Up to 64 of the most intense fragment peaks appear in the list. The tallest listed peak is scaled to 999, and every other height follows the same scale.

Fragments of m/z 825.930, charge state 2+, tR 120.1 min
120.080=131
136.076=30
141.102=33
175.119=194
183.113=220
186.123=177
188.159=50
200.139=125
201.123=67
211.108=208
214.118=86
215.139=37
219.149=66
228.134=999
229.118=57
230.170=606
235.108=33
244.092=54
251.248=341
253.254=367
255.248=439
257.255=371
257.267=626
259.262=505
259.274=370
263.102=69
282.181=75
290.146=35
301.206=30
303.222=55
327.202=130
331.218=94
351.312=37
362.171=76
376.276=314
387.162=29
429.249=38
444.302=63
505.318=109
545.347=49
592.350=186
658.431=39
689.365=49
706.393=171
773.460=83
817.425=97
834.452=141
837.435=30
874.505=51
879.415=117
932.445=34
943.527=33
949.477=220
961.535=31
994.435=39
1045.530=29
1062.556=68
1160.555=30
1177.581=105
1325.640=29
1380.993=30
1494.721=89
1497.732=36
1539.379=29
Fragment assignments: y1 376.276; y2 505.318; y3 592.350; y4 706.393; y5 834.452; y6 949.477; y7 1062.556; y8 1177.581; b2 228.134; b3 327.202; y4-NH3 689.365; y6-NH3 932.445; y7-NH3 1045.530; y8-NH3 1160.555; b2-NH3 211.108; a2 200.139; internal-VFD 362.171; imm F 120.080; cleaved tag 230.170
Proposed peptide: LNVFDIDQNSEK[+229.1629]
Confidence: 0.99
Matched intensity: 41%
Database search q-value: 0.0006
Source protein: ZP domain-containing protein (MGAL_10B052630, A0A8B6FDI6)
Location: 516-527
Observed mass: 1649.845 Da

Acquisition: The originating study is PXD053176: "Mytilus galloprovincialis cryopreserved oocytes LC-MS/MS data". This one is from Mytilus galloprovincialis. Sample conditions: material: oocytes; multiplexed conditions: seawater control, DMSO 1.5 M, ethylene glycol 1.5 M, each cryoprotectant with flash freezing or monitored slow freezing; fraction: 3. The protease used was trypsin. Note that the instrument was LTQ Orbitrap Elite.